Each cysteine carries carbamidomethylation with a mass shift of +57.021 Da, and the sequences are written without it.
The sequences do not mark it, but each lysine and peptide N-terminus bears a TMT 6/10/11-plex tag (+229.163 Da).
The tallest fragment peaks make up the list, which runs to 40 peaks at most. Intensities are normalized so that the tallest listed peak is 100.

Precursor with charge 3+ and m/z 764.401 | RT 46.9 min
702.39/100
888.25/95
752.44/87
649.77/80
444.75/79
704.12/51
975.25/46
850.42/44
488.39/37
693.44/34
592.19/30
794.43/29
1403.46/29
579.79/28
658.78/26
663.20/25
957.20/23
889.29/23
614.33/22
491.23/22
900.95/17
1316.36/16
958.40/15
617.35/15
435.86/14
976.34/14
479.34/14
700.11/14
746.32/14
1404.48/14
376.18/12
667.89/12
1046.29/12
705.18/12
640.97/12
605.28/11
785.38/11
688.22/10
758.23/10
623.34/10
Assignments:
376.18,y1
491.23,y2
579.79,b10++
592.19,y3
614.33,b11-H2O++
617.35,b4
623.34,b11++
649.77,b12-H2O++
658.78,b12++ or y11-H2O++
663.20,y4
667.89,y11++
693.44,b13-H2O++
702.39,b13++
704.12,b5
705.18,b5 isotope
746.32,y13++
758.23,prec-H2O+++
785.38,y14-H2O++
794.43,y14++
850.42,b16++
888.25,y6
889.29,y6 isotope
900.95,b17++
957.20,b8
975.25,y7
976.34,y7 isotope
1046.29,y8
1316.36,b12
1403.46,b13
1404.48,b13 isotope
Interpretation: TNATSPGVNSSASPQATDK
Confidence: high, 99%
Monoisotopic mass: 2290.1807 Da
Intensity explained: 75%
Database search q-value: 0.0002
Observed mass: 2290.181 Da

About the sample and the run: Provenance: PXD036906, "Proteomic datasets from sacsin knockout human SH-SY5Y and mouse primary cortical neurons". Organism(s): Mus musculus. Enzymatic digestion was performed using trypsin. Note that fragmentation was by CID. Fragment tolerance: 0.5 m/z.